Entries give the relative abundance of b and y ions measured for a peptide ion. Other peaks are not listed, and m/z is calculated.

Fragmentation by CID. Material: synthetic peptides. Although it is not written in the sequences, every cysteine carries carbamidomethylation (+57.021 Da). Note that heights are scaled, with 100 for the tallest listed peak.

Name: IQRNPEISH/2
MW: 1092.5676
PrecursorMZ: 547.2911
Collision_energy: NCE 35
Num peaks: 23
156.077 10 y1
242.150 3 b2
243.109 43 y2
243.121 43 y4^2+
291.648 1 y5^2+
305.177 1 b5^2+
356.193 16 y3
369.698 2 b6^2+
398.251 7 b3
426.240 6 b7^2+
426.720 6 y7^2+
469.756 4 b8^2+
485.235 3 y4
490.749 12 y8^2+
512.294 20 b4
582.288 14 y5
609.347 2 b5
696.331 6 y6
738.389 43 b6
851.473 100 b7
852.432 46 y7
938.505 73 b8
980.491 1 y8

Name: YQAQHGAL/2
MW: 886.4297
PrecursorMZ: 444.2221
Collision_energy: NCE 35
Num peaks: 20
132.102 3 y1
199.113 1 y4^2+
203.139 1 y2
260.160 1 y3
263.143 1 y5^2+
292.129 46 b2
298.661 1 y6^2+
314.646 1 b5^2+
343.156 3 b6^2+
362.690 3 y7^2+
363.166 8 b3
378.675 26 b7^2+
397.219 11 y4
491.225 3 b4
525.278 5 y5
596.315 100 y6
628.284 6 b5
685.305 4 b6
724.374 4 y7
756.342 20 b7

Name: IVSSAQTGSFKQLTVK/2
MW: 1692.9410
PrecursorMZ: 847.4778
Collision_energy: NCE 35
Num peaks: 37
246.181 3 y2
300.192 2 b3
347.229 8 y3
387.224 2 b4
458.261 6 b5
460.313 5 y4
553.796 3 b11^2+
554.822 5 y10^2+
586.320 7 b6
588.372 14 y5
618.851 12 y11^2+
654.370 10 y12^2+
674.367 3 b13^2+
687.367 8 b7
697.886 27 y13^2+
716.466 17 y6
724.891 5 b14^2+
741.402 100 y14^2+
744.389 5 b8
774.425 10 b15^2+
790.936 23 y15^2+
831.421 11 b9
863.535 14 y7
950.567 16 y8
978.489 7 b10
1007.588 55 y9
1106.584 4 b11
1108.636 54 y10
1234.643 8 b12
1236.695 21 y11
1307.732 9 y12
1347.727 14 b13
1394.764 4 y13
1448.774 10 b14
1481.796 14 y14
1547.843 9 b15
1580.864 1 y15

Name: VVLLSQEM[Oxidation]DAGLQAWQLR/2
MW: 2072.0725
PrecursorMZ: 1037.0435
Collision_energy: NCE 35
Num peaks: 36
288.203 1 y2
312.228 3 b3
416.262 42 y3
425.312 3 b4
512.344 2 b5
602.341 71 y4
640.403 6 b6
652.824 1 y11^2+
673.378 90 y5
717.346 1 y12^2+
769.445 11 b7
781.375 1 y13^2+
801.437 100 y6
824.891 15 y14^2+
881.433 11 y15^2+
914.521 24 y7
916.481 12 b8
937.975 26 y16^2+
971.542 87 y8
987.509 1 y17^2+
1042.579 8 y9
1102.545 36 b10
1157.606 24 y10
1159.566 20 b11
1272.650 44 b12
1304.642 22 y11
1400.709 33 b13
1433.684 21 y12
1471.746 36 b14
1561.743 8 y13
1648.775 22 y14
1657.825 26 b15
1761.859 2 y15
1785.884 10 b16
1874.943 1 y16
1898.968 13 b17

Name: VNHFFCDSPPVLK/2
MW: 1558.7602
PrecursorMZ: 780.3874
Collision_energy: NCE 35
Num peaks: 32
260.197 4 y2
351.178 13 b3
359.265 1 y3
378.219 1 y7^2+
403.176 1 b6^2+
456.318 4 y4
458.234 1 y8^2+
498.246 13 b4
504.206 1 b8^2+
552.732 1 b9^2+
553.371 27 y5
601.258 2 b10^2+
605.302 2 y10^2+
640.403 57 y6
645.314 13 b5
650.793 6 b11^2+
673.832 100 y11^2+
707.335 9 b12^2+
730.853 12 y12^2+
755.430 10 y7
805.345 4 b6
915.460 25 y8
920.372 40 b7
1007.404 18 b8
1062.529 67 y9
1104.457 2 b9
1201.510 3 b10
1209.597 40 y10
1300.578 14 b11
1346.656 4 y11
1413.662 11 b12
1460.699 1 y12